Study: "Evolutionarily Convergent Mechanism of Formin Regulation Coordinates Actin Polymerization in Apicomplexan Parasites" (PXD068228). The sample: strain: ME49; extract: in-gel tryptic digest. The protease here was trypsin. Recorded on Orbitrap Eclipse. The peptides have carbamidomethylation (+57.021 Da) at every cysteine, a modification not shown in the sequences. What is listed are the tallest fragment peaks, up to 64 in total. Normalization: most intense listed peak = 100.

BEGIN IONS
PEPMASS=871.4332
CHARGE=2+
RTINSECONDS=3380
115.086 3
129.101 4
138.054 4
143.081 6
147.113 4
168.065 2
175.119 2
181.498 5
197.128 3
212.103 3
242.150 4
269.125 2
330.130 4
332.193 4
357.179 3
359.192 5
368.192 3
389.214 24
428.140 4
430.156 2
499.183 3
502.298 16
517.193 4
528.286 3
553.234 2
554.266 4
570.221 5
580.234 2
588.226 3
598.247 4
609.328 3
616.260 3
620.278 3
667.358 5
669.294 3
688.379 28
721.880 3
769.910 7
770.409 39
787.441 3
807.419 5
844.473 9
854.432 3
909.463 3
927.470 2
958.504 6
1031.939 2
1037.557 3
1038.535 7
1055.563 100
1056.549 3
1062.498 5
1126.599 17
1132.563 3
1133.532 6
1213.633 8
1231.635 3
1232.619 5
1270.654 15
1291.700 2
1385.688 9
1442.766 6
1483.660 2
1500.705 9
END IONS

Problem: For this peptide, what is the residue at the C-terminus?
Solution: Lysine, written K.

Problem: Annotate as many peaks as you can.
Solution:
147.113,y1 +K
332.193,y3 +GQ
389.214,y4 +G
502.298,y5 +I
688.379,y6 +W
787.441,y7 +V
844.473,y8 +G
958.504,y9 +N
1055.563,y10 +P
528.286,y10^2+
1126.599,y11 +A
1213.633,y12 +S
1270.654,y13 +G
1385.688,y14 +D
1500.705,y15 +D
143.081,b2 +AA
242.150,b3 +V
357.179,b4 +D
616.260,b7 +DGS
129.101,y1-18
1038.535,y10-17
598.247,b7-18
115.086,a2
212.103,int(PN)
269.125,int(PNG)
330.130,int(VDD)
368.192,int(PNGV)
667.358,int(PNGVWI)

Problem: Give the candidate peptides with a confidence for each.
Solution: AAVDDGSAPNGVWIGGQK, high

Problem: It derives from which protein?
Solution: Profilin (PRF, A0A125YS70), residues 77 to 94.

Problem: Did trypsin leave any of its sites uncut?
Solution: No, none.

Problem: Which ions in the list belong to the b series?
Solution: b2, b3, b4 and b7.

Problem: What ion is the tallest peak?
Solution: Peak m/z 1055.563 -> y10: the last 10 residues (PNGVWIGGQK), charge 1+.